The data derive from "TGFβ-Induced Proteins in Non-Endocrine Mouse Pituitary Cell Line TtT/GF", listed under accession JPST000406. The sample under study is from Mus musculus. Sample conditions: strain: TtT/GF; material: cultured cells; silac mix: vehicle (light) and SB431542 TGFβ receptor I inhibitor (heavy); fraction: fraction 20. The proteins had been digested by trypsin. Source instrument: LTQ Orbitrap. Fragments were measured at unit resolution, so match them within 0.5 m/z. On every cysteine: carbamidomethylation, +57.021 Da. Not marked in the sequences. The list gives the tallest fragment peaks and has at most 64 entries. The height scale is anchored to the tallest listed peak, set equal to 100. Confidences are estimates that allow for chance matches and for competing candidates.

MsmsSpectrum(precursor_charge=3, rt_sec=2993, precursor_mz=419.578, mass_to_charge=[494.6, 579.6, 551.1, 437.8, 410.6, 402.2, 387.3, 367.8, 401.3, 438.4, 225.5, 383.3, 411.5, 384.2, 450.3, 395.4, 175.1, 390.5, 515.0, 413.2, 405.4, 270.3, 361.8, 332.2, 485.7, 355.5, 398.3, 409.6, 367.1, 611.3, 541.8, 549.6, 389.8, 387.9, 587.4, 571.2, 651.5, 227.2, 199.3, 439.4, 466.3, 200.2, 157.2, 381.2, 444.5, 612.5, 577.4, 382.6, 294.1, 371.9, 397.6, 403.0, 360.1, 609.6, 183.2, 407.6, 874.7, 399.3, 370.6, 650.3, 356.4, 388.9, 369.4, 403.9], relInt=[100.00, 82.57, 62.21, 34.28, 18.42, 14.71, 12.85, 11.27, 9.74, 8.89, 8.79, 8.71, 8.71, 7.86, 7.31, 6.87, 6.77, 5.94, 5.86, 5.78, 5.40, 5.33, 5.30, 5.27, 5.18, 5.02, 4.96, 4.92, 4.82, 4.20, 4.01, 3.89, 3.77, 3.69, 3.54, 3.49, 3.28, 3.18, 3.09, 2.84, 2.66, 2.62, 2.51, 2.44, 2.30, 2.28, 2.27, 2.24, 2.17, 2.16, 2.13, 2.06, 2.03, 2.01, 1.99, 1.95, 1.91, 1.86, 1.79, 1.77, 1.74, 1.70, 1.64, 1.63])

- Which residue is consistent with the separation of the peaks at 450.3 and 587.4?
  Between the peaks lies a gap of 137.1, matching histidine (H), for which the residue mass is 137.1.

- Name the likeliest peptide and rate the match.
    VGIITWHPTAR(+6.02) (99%)

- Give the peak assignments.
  {"y(4)": 450.3, "y(4)(2+)": 225.5, "y(5)": 587.4, "y(6)(2+)": 387.3, "y(7)(2+)": 437.8, "y(8)(2+)": 494.6, "y(9)(2+)": 551.1, "y(9)(3+)": 367.8, "y(10)(2+)": 579.6, "b(2)": 157.2, "b(4)": 383.3}

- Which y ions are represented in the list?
  y4, y5, y6, y7, y8, y9 and y10.

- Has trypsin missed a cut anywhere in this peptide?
  No missed sites.